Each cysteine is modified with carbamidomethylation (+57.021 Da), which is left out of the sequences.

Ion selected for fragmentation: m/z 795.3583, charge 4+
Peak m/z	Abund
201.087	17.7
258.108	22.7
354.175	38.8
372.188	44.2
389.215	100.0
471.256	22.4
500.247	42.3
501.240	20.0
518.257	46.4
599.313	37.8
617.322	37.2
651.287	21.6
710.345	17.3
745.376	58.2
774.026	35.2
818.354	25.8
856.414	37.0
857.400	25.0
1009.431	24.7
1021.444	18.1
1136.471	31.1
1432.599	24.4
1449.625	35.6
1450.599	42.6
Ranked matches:
1. ETPWHGQGQDQGQGPSQESAAEQGAVEK(+114.04)Q [90%]
Mods: a diglycine remnant of ubiquitin on K28 | Chemical formula: C130H196N42O52 | Monoisotopic mass: 3177.3984 Da | Precursor error: +1.8 ppm | Matched intensity: 75% | Protein: Synaptophysin-like protein 2 (Sypl2, O89104) | Organism: Mus musculus | Precursor neutral mass: 3177.404 Da | Residues the ladder does not order: E1-H5, G6-Q9, Q11-Q13, G14-Q23, G24-A25, K28-Q29
Assigned peaks: int(AE) 201.087, int(QE) 258.108, y2-NH3 372.188, y2 389.215, int(VEK(+114.04)) 471.256, y3-H2O 500.247, y3 518.257, y4-H2O 599.313, y4 617.322, b5 651.287, y6 745.376, b7-H2O 818.354, y7-NH3 856.414, b9 1021.444, b10 1136.471, b13-NH3 1432.599, b13 1449.625

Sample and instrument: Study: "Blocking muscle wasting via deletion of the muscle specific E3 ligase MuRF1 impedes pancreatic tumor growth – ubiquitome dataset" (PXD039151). The biological source of the sample is Mus musculus. Proteins were cut into peptides with trypsin. Instrument = Orbitrap Fusion Lumos; fragmentation = HCD.